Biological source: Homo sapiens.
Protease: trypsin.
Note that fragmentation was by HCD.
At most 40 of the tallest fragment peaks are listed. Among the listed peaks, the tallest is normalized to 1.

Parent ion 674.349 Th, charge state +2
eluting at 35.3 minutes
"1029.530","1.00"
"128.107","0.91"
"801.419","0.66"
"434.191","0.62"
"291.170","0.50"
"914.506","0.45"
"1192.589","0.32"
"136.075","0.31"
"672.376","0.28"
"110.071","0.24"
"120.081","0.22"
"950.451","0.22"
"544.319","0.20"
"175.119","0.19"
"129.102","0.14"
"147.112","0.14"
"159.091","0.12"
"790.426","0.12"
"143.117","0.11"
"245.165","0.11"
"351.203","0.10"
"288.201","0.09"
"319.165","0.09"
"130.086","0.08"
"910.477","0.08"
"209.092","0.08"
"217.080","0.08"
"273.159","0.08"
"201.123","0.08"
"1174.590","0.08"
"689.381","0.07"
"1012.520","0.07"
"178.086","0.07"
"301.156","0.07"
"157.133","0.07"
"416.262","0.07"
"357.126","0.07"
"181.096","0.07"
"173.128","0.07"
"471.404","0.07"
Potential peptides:
1. [Acetyl]-LYDIEQQQIR - almost certain
Formula: C59H94N16O20
Calculated mass: 1346.6830 Da
Organism: Homo sapiens
Observed mass: 1346.683 Da
Order not shown by the fragments: none
Peak annotations: y1 175.119; y2 288.201; y3 416.262; y4 544.319; y5 672.376; y6 801.419; y7 914.506; y8 1029.530; y9 1192.589; b2 319.165; b3 434.191; y9-H2O 1174.590; b2-H2O 301.156; a1 128.107; a2 291.170; immonium Y 136.075